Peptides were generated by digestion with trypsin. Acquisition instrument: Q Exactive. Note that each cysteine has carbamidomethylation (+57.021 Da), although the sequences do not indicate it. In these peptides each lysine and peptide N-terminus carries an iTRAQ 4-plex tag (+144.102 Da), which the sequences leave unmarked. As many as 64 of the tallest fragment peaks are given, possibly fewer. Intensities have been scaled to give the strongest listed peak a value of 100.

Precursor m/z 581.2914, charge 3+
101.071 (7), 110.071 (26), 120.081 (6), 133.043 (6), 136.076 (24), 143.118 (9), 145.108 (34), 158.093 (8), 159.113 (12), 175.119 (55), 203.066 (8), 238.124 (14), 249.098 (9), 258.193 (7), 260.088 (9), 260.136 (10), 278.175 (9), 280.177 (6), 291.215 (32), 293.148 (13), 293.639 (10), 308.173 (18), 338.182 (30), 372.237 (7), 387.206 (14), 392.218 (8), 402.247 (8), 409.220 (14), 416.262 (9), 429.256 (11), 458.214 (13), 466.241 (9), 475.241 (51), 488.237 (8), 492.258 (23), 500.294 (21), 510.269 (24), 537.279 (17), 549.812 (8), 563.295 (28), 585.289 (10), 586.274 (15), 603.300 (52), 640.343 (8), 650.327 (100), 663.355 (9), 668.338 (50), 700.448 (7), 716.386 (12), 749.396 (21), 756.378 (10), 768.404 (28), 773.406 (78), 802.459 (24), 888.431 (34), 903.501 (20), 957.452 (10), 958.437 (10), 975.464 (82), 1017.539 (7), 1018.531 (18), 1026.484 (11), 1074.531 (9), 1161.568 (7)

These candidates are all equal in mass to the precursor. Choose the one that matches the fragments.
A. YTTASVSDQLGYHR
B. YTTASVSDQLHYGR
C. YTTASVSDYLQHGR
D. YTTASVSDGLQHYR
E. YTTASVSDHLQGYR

Choice D, YTTASVSDGLQHYR. Matches (b and y ions) = 14 for A, 12 for B, 12 for C, 18 for D and 13 for E.

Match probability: 0.99
Assignments: 101.071 [immonium Q] | 110.071 [immonium H] | 136.076 [immonium Y] | 145.108 [intact tag] | 158.093 [y1-NH3] | 175.119 [y1] | 203.066 [SD internal] | 238.124 [y3++] | 260.088 [SDG internal] | 280.177 [a1] | 293.639 [y4-NH3++] | 308.173 [b1] | 338.182 [y2] | 387.206 [y6++] | 409.220 [b2] | 458.214 [y3-NH3] | 475.241 [y3] | 488.237 [y8++] | 492.258 [b3-H2O] | 510.269 [b3] | 563.295 [b4-H2O] | 585.289 [y4-H2O] | 586.274 [y4-NH3] | 603.300 [y4] | 640.343 [a5] | 650.327 [b5-H2O] | 668.338 [b5] | 716.386 [y5] | 749.396 [b6-H2O] | 756.378 [y6-NH3] | 773.406 [y6] | 888.431 [y7] | 957.452 [y8-H2O] | 958.437 [y8-NH3] | 975.464 [y8] | 1026.484 [b9] | 1074.531 [y9] | 1161.568 [y10]